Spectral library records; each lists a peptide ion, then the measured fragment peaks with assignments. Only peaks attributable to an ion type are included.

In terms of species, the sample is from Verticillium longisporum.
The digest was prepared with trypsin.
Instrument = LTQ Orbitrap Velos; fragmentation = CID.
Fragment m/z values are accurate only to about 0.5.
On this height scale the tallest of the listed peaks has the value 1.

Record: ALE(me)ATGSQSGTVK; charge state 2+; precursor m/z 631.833
```text
246.2:0.06 [y2]
328.2:0.07 [b3]
347.3:0.03 [y3]
399.3:0.06 [b4]
404.4:0.08 [y4]
472.3:0.05 [a5]
482.2:0.09 [b5-H2O]
491.2:0.17 [y5]
500.3:0.19 [b5]
530.8:0.30 [y11-H2O++]
539.7:0.34 [y11++]
587.4:0.12 [y12-H2O++]
596.3:0.03 [y12++]
619.4:0.10 [y6]
620.5:0.05 [y6 isotope]
622.7:1.00 [p-H2O++]
706.5:0.11 [y7]
745.4:0.11 [y8-H2O]
763.4:0.50 [y8]
772.3:0.09 [b8]
859.4:0.09 [b9]
864.5:0.41 [y9]
935.6:0.21 [y10]
999.5:0.04 [b11-H2O]
1017.5:0.09 [b11]
1078.7:0.05 [y11]
1098.6:0.07 [b12-H2O]
```
Certainty: 90%

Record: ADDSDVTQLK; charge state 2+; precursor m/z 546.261
```text
187.1:0.10 [b2]
260.2:0.12 [y2]
302.3:0.06 [b3]
388.4:0.10 [y3]
489.5:0.45 [y4]
504.2:0.17 [b5]
537.3:1.00 [p-H2O++]
588.4:0.22 [y5]
603.3:0.27 [b6]
703.4:0.23 [y6]
790.7:0.15 [y7]
832.5:0.12 [b8]
905.6:0.40 [y8]
927.4:0.06 [b9-H2O]
945.4:0.18 [b9]
```
Certainty: 90%